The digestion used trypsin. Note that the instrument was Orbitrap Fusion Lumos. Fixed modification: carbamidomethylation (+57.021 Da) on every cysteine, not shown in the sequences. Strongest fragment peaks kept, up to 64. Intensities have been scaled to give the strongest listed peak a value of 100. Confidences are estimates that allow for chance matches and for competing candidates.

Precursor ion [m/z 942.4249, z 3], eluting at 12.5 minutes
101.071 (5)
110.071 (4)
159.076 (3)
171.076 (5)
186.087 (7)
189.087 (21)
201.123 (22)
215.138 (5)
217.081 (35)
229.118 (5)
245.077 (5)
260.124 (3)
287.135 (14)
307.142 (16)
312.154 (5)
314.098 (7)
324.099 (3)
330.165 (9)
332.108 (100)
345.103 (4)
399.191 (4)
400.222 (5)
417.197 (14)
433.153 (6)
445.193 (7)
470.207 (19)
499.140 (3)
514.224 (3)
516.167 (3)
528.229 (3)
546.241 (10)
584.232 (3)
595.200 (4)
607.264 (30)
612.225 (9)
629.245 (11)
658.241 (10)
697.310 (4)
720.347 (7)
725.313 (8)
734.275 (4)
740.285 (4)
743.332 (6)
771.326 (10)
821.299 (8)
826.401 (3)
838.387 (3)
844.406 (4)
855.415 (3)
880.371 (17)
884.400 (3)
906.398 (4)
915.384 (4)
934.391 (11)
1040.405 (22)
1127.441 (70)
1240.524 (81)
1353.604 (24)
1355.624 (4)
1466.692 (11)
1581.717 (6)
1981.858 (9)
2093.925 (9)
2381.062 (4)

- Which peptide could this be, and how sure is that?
  1) SEDITGQLGNNDDLILSCCLHYCK (99%)

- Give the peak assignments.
  y2 = 307.142 | y3 = 470.207 | y4 = 607.264 | y5 = 720.347 | y6 = 880.371 | y7 = 1040.405 | y8 = 1127.441 | y9 = 1240.524 | y10 = 1353.604 | y11 = 1466.692 | y12 = 1581.717 | y16 = 1981.858 | y20 = 2381.062 | b2 = 217.081 | b3 = 332.108 | b4 = 445.193 | b5 = 546.241 | b8 = 844.406 | b3-H2O = 314.098 | b5-H2O = 528.229 | b9-NH3 = 884.400 | a2 = 189.087 | a4 = 417.197 | int TG = 159.076 | int GQ = 186.087 | int LS = 201.123 | int IT = 215.138 | int DI = 229.118 | int ED = 245.077 | int TGQ = 287.135 | int DIT-H2O = 312.154 | int YC = 324.099 | int DIT = 330.165 | int NDD = 345.103 | Q immonium = 101.071 | H immonium = 110.071

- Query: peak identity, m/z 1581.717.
  Ion y12 is the peak at m/z 1581.717: the last 12 residues (DLILSCCLHYCK), charge 1+.

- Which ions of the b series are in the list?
  b2, b3, b4, b5 and b8.

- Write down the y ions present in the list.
  y2, y3, y4, y5, y6, y7, y8, y9, y10, y11, y12, y16 and y20.

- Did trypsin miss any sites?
  There are none.